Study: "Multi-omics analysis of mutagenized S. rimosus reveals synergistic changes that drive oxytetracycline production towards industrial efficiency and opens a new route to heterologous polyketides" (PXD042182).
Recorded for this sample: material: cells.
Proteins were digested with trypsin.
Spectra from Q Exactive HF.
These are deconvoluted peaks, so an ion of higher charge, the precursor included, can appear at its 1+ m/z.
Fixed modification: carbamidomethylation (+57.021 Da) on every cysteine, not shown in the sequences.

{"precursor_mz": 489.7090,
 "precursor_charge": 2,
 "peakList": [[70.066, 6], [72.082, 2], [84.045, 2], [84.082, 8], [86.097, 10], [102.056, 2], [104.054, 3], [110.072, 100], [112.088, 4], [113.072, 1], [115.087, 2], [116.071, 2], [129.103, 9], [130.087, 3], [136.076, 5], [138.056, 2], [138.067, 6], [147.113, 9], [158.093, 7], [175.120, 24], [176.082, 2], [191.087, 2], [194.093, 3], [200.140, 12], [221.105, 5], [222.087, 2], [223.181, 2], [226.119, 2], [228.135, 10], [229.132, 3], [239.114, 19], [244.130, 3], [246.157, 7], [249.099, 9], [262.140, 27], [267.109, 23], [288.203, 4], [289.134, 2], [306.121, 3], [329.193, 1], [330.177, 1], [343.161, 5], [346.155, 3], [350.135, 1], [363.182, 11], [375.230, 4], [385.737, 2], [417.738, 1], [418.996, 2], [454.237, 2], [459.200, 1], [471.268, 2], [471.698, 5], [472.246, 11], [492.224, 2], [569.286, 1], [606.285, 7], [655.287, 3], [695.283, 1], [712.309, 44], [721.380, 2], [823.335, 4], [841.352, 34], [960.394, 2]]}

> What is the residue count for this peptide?
Length: 8 residues.

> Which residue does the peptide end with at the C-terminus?
R, that is, arginine.

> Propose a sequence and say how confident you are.
HEGYEGMR (near certain)

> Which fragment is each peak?
110.072 is immonium H | 712.309 is y6 | 841.352 is y7 | 175.120 is y1 | 267.109 is b2 | 239.114 is a2 | 363.182 is y3 | 249.099 is b2-H2O | 158.093 is y1-NH3 | 136.076 is immonium Y | 823.335 is y7-H2O | 112.088 is immonium R-NH3 | 104.054 is immonium M | 655.287 is y5 | 306.121 is b3-H2O | 346.155 is y3-NH3 | 102.056 is immonium E | 492.224 is y4 | 84.045 is immonium E-H2O | 289.134 is y2-NH3 | 695.283 is y6-NH3 | 350.135 is int EGY

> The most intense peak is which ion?
For m/z 110.072, the assignment is immonium H: the immonium ion of histidine.

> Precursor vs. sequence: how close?
The calculated m/z is 489.7085, so the error is +1.0 ppm.

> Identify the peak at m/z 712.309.
m/z 712.309 corresponds to y6, i.e. the last 6 residues (GYEGMR), charge 1+.

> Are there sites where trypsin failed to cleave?
Missed sites: 0.